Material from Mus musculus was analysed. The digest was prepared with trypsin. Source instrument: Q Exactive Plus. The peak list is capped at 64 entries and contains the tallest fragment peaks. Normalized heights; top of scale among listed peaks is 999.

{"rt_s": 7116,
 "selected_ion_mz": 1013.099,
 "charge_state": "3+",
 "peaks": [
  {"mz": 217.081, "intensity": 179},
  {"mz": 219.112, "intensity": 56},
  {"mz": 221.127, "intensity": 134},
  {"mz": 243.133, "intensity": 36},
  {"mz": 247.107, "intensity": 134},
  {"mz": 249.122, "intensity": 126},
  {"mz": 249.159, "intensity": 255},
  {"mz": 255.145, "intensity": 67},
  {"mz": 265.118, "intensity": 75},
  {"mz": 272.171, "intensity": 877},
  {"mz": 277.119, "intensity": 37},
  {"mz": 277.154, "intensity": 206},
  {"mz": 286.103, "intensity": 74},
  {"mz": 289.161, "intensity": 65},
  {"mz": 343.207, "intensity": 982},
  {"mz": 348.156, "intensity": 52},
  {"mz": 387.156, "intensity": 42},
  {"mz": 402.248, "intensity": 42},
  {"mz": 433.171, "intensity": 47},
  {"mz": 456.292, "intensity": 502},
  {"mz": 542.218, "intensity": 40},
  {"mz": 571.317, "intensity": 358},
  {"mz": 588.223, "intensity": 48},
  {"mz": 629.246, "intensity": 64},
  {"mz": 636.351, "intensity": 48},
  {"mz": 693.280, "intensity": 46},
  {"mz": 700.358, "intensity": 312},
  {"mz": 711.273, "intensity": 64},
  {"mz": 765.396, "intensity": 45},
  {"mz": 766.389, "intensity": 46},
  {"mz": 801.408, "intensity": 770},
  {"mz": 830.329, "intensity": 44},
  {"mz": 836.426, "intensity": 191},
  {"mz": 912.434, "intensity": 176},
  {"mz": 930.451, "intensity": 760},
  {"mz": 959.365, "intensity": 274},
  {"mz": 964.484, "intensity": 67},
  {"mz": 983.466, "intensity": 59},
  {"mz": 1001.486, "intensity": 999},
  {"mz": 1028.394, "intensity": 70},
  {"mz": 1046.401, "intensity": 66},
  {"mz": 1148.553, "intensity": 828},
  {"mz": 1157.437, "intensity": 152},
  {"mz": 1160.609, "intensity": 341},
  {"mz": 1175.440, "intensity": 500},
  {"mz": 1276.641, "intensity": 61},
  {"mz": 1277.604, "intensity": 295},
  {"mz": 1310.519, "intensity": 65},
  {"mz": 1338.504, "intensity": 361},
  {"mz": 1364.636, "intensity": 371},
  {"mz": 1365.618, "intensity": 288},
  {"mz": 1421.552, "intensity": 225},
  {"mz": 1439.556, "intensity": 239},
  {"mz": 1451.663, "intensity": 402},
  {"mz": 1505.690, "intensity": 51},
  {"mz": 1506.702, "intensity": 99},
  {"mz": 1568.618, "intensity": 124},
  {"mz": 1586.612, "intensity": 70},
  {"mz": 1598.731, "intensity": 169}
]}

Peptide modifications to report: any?
No, nothing to report.

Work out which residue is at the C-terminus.
R (arginine).

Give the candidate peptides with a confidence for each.
TDSTHSSNESEYTFSSEFAETEDIAPR (confidence 99%)

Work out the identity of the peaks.
272.171 y2; 343.207 y3; 456.292 y4; 571.317 y5; 700.358 y6; 801.408 y7; 930.451 y8; 1001.486 y9; 1148.553 y10; 1277.604 y11; 1364.636 y12; 1451.663 y13; 1598.731 y14; 217.081 b2; 542.218 b5; 629.246 b6; 830.329 b8; 959.365 b9; 1046.401 b10; 1175.440 b11; 588.223 b11^2+; 1338.504 b12; 1439.556 b13; 1586.612 b14; 255.145 y2-17; 277.154 y5-18^2+; 912.434 y8-18; 983.466 y9-18; 286.103 b3-18; 1028.394 b10-18; 1157.437 b11-18; 1421.552 b13-18; 711.273 b13-18^2+; 1568.618 b14-18; 219.112 FA internal; 221.127 TF-28 internal; 247.107 YT-18 internal; 249.122 TF internal; 265.118 YT internal; 277.119 EF internal; 348.156 EFA internal

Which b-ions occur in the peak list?
b2, b5, b6, b8, b9, b10, b11, b12, b13 and b14.